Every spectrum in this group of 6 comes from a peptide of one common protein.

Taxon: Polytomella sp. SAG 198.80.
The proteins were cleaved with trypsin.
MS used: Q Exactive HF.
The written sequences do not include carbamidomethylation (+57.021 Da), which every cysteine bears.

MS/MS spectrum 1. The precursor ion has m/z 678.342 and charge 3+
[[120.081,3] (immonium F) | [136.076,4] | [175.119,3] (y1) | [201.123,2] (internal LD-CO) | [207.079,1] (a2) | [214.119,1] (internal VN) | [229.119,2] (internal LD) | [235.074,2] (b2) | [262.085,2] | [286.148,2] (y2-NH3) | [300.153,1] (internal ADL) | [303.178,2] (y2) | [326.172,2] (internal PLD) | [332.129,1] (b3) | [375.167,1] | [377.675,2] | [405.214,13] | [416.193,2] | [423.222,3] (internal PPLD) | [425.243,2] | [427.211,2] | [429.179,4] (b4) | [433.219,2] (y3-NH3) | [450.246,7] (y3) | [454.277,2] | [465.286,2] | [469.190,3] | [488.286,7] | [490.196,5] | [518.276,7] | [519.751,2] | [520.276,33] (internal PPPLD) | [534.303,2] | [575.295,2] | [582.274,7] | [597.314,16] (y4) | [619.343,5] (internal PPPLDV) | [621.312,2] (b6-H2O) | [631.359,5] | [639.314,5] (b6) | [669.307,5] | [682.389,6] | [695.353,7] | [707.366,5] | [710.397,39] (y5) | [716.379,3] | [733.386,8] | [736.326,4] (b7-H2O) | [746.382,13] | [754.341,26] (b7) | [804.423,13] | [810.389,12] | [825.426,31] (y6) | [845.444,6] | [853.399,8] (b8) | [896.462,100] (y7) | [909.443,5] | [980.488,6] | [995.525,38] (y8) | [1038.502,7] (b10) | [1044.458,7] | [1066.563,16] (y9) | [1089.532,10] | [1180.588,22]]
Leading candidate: M[Oxidation]SPPPLDVNAVADLFFQR (99%)

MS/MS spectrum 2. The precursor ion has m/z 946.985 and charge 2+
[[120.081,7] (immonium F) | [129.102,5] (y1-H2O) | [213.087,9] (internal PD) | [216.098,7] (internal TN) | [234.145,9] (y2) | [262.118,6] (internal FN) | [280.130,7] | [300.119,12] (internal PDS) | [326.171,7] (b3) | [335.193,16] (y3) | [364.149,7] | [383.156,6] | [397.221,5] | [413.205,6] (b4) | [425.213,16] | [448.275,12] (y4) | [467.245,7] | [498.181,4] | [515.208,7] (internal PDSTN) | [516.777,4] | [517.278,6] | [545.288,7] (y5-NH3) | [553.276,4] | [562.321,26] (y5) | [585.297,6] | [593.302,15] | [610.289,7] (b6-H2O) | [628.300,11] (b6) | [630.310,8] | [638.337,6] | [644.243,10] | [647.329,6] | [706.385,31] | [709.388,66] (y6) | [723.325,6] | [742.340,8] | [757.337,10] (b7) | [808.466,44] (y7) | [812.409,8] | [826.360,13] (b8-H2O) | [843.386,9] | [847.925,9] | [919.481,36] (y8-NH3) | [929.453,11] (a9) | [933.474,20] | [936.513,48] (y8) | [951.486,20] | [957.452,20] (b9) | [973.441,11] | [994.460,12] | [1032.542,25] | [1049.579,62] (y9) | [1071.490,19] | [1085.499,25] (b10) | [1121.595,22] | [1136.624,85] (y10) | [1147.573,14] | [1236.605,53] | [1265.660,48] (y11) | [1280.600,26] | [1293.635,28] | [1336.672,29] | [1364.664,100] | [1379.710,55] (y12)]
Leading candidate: LPDSTNESLQVFNLTSK (99%)

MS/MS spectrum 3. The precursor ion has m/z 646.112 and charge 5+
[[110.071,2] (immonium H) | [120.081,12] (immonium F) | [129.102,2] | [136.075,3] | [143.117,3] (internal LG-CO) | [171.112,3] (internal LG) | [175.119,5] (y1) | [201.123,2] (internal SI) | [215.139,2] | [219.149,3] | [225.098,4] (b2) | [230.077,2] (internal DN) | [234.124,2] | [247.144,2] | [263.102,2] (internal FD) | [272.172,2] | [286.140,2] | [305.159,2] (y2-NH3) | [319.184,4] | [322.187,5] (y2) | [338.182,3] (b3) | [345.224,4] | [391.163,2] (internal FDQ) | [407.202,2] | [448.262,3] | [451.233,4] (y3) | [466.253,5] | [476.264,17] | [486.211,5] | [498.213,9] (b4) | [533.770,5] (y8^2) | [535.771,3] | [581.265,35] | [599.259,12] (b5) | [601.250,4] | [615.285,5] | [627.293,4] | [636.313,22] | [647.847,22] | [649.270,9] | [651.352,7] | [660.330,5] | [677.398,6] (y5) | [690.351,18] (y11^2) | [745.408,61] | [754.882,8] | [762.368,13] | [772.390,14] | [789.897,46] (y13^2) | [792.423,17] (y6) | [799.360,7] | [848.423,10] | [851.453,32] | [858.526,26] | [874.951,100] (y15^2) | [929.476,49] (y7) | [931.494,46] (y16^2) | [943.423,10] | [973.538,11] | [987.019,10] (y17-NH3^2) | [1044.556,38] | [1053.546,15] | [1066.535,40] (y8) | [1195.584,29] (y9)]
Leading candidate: HSICTFDNFDQLGLAQALEHHDLLEFR (99%)

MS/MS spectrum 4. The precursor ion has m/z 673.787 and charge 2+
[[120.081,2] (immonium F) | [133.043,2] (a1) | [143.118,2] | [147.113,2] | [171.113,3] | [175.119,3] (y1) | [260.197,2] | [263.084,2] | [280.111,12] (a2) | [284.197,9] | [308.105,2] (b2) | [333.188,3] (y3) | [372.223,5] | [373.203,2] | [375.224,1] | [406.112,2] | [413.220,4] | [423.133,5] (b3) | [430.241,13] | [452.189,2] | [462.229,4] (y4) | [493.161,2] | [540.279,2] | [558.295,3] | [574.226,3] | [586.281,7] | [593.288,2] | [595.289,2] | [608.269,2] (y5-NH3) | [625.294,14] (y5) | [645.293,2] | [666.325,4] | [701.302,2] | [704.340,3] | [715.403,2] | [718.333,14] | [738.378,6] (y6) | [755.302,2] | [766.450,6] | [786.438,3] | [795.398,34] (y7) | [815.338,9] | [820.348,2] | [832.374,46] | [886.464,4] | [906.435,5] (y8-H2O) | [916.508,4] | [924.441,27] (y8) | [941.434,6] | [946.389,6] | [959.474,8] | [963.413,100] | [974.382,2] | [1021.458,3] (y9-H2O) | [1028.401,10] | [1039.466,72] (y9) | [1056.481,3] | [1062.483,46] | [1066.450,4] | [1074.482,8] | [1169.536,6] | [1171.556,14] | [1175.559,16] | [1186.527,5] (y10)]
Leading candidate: CFDEGLYESAR (99%)

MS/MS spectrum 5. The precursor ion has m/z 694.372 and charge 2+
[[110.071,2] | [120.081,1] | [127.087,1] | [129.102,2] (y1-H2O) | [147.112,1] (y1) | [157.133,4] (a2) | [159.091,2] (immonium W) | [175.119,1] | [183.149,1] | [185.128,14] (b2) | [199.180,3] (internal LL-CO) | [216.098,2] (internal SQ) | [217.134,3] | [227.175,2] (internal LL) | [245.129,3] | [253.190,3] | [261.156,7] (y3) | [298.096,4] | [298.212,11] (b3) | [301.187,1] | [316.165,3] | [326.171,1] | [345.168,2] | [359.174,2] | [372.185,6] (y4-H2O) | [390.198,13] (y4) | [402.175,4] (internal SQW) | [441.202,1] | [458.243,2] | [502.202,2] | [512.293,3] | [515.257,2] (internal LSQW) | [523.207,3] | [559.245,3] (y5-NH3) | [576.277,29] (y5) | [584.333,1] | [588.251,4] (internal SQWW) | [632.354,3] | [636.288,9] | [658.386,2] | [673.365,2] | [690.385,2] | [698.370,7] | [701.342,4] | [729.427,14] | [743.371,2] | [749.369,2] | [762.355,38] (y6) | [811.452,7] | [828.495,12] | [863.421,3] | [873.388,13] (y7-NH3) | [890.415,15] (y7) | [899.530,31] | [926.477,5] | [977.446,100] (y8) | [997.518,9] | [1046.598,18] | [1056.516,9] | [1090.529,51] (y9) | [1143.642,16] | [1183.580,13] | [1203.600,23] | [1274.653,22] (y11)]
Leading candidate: IALLSQWWEGGK (99%)
Another precursor seems to contribute: LEPFAVAQEIIR (2+, m/z 693.39): 175.119 is y1 | 658.386 is y5 | 729.427 is y6 | 828.495 is y7 | 899.530 is y8 | 1046.598 is y9

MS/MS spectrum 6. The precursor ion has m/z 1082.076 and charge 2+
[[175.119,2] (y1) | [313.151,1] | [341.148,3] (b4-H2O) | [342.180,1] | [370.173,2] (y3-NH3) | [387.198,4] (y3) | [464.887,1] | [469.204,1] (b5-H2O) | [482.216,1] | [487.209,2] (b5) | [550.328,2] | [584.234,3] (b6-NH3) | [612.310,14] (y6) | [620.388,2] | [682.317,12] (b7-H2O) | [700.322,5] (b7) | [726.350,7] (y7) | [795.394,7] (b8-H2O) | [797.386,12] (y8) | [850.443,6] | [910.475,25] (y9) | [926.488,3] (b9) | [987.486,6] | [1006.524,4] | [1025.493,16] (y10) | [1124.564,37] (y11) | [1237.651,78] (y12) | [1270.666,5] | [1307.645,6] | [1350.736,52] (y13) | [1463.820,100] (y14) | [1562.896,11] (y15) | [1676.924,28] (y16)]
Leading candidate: ETGAQNVLIIVDLANPGAPDR (99%)

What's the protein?
Clathrin heavy chain (PPAR00522_LOCUS12783, A0A7S0V4E8, Polytomella parva).